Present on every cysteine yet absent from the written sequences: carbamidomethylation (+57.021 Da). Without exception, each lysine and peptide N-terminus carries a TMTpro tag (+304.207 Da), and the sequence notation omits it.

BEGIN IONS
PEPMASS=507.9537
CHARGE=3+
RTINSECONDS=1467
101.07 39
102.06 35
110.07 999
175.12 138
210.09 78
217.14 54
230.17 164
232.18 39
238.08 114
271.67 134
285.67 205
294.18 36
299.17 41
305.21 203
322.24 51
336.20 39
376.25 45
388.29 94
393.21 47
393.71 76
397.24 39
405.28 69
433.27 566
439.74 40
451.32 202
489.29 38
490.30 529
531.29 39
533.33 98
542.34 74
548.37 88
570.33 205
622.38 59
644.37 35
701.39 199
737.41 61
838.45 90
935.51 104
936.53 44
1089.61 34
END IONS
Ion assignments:
y1	175.12
y4	531.29
y5	644.37
y6	701.39
y7	838.45
y8	935.51
b1	433.27
b2	490.30
b6++	439.74
a1	405.28
int(GIQ)	299.17
Imm-Q	101.07
Imm-E	102.06
Imm-H	110.07
intact tag	305.21
Proposed sequence: QGPPHGIQVER
Confidence in the match: 99%
Runners-up: -
Mods: only the fixed ones; Calculated mass: 1520.8384 Da; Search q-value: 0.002; Neutral mass: 1520.839 Da; Stretches of unproven order: Q8-E10

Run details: Source species: Arabidopsis thaliana. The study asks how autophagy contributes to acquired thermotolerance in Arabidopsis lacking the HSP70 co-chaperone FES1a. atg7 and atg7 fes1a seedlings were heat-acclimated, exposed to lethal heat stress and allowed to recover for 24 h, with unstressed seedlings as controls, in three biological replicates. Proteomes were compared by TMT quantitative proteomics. Conditions of this sample: material: seedlings; medium: MS solid medium. The proteins underwent trypsin digestion. The measurements used Q Exactive HF as the mass spectrometer and HCD for fragmentation.